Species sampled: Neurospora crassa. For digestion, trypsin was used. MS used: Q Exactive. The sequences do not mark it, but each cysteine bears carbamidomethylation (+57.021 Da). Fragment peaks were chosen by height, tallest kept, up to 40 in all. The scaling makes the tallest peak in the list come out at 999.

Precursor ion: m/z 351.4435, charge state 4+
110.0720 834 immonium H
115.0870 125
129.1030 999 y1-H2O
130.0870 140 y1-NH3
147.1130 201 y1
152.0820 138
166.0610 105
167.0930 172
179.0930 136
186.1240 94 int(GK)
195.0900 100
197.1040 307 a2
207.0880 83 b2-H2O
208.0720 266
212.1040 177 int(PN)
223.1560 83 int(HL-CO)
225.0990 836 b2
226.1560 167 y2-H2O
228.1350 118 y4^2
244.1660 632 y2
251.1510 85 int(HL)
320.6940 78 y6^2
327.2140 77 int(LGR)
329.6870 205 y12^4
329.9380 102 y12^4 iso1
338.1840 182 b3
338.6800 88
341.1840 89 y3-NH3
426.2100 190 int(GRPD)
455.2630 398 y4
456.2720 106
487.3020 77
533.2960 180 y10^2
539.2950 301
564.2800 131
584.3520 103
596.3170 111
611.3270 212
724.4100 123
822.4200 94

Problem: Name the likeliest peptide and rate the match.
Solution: SHLGRPDGKPNPK
Certainty: 99%